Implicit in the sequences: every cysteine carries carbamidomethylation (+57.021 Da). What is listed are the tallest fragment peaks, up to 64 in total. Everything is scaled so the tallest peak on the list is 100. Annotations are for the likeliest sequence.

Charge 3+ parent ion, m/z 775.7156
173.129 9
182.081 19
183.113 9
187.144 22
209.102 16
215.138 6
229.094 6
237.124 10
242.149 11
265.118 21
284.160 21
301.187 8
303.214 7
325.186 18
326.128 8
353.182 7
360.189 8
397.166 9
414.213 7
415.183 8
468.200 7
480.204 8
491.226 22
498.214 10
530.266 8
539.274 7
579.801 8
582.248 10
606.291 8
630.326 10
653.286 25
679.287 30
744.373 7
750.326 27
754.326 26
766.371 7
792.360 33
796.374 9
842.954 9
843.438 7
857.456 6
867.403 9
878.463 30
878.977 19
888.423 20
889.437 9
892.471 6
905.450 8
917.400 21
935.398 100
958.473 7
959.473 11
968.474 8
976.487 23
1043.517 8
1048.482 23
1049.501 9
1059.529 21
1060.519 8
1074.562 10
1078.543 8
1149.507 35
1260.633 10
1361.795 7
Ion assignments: {"y1": 182.081, "TL-CO internal": 187.144, "HA internal": 209.102, "TL internal": 215.138, "NN internal": 229.094, "a2": 237.124, "b2": 265.118, "GMH internal": 326.128, "b3-H2O": 360.189, "AGMH internal": 397.166, "NWL internal": 414.213, "y9 2+": 468.200, "y4": 491.226, "b5": 606.291, "y6": 679.287, "y7": 750.326, "b6": 792.360, "b7-NH3": 888.423, "b7": 905.450, "y9-H2O": 917.400, "y9": 935.398, "b8-H2O": 958.473, "b8-NH3": 959.473, "b8": 976.487, "y10": 1048.482, "b9-H2O": 1059.529, "b9-NH3": 1060.519, "b11-NH3": 1260.633}
Assignment: YTLNNWLATVTLGQAGMHATY (prob. 99%)
Modifications: none | Molecular formula: C105H157N27O31S | Error: -0.4 ppm | Intensity explained: 55% | Backbone bonds with an ion: 11 of 20

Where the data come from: The sample material stems from Homo sapiens. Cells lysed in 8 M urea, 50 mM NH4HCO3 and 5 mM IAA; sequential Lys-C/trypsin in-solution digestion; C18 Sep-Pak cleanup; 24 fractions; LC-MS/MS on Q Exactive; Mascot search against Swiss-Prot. Conditions of this sample: run type: fraction series; strain: Hep3B; material: cells; health: hepatocellular carcinoma; method: Q Exactive, data-dependent LC-MS/MS; fraction: fraction 21. Frag. method: HCD.